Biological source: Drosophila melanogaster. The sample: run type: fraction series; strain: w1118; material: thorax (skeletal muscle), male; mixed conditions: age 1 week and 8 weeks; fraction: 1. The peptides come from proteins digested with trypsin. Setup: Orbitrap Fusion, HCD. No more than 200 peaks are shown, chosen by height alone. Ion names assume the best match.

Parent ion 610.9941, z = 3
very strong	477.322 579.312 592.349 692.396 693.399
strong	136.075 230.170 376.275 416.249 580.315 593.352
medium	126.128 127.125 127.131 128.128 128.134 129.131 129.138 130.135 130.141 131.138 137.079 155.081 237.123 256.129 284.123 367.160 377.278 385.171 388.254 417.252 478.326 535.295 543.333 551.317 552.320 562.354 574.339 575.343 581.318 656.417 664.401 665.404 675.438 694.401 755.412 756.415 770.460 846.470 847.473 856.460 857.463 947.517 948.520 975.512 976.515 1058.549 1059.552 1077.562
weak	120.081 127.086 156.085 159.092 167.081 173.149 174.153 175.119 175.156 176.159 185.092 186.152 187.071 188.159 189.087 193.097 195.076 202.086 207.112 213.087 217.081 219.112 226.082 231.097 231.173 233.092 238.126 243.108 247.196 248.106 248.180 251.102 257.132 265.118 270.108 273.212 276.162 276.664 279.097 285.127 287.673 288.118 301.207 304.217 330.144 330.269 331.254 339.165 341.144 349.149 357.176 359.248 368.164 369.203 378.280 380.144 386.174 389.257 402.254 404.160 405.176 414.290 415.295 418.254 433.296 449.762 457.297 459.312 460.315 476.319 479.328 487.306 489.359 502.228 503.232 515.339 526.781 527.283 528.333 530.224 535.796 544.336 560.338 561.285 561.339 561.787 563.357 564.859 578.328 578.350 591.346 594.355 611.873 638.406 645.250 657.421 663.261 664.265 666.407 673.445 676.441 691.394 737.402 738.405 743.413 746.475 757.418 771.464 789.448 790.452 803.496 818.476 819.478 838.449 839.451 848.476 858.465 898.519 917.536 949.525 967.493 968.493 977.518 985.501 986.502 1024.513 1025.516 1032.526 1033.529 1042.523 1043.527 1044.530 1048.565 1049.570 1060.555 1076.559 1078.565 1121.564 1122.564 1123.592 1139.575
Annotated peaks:
reporter 126.128
int. PG-CO 127.086
reporter 127.125
reporter 127.131
reporter 128.128
reporter 128.134
reporter 129.131
reporter 129.138
reporter 130.135
reporter 130.141
reporter 131.138
imm(Y) 136.075
imm(Y) isotope 137.079
int. PG 155.081
int. PG isotope 156.085
imm(W) 159.092
int. GE 187.071
int. DT-CO 189.087
int. ET-H2O 213.087
int. DT 217.081
tag ion 230.170
int. ET 231.097
tag ion isotope 231.173
int. TY-CO 237.123
int. TY-CO isotope 238.126
int. YD-CO 251.102
int. TY 265.118
int. GET-H2O 270.108
int. YD 279.097
int. PGE 284.123
int. PGE isotope 285.127
y3-H2O^2 287.673
int. GET 288.118
y1-NH3 359.248
y4-H2O^2 369.203
y1 376.275
y1 isotope 377.278
y1 2nd isotope 378.280
int. TYD 380.144
int. PGET 385.171
int. PGET isotope 386.174
a1 388.254
a1 isotope 389.257
b1 416.249
b1 isotope 417.252
b1 2nd isotope 418.254
y2-H2O 459.312
y2-H2O isotope 460.315
y2 477.322
y2 isotope 478.326
y2 2nd isotope 479.328
a2 551.317
a2 isotope 552.320
y8-H2O^2 561.285
y8-H2O^2 isotope 561.787
y3-H2O 574.339
y3-H2O isotope 575.343
b2 579.312
b2 isotope 580.315
b2 2nd isotope 581.318
y3 592.349
y3 isotope 593.352
y3 2nd isotope 594.355
int. PGETYD 663.261
int. PGETYD isotope 664.265
a3 664.401
a3 isotope 665.404
a3 2nd isotope 666.407
b3 692.396
b3 isotope 693.399
b3 2nd isotope 694.401
y4-H2O 737.402
y4-H2O isotope 738.405
y4 755.412
y4 isotope 756.415
y4 2nd isotope 757.418
b4 789.448
b4 isotope 790.452
a5 818.476
a5 isotope 819.478
y5-H2O 838.449
y5-H2O isotope 839.451
b5 846.470
b5 isotope 847.473
b5 2nd isotope 848.476
y5 856.460
y5 isotope 857.463
y5 2nd isotope 858.465
a6 947.517
a6 isotope 948.520
a6 2nd isotope 949.525
y6-H2O 967.493
y6-H2O isotope 968.493
b6 975.512
b6 isotope 976.515
b6 2nd isotope 977.518
y6 985.501
y6 isotope 986.502
y7-H2O 1024.513
y7-H2O isotope 1025.516
y7 1042.523
y7 isotope 1043.527
y7 2nd isotope 1044.530
a7 1048.565
b7-H2O 1058.549
b7-H2O isotope 1059.552
b7-H2O 2nd isotope 1060.555
b7 1076.559
b7 isotope 1077.562
b7 2nd isotope 1078.565
y8-H2O 1121.564
y8-H2O isotope 1122.564
y8 1139.575
Peptide matches: {"(+229.16)-WYLPGETYDTK(+229.16)": "confident"}
Molecular formula: C81[13C]8H129N15[15N]2O24 | Mass error: -0.0 ppm | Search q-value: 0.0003 | Observed mass: 1829.960 Da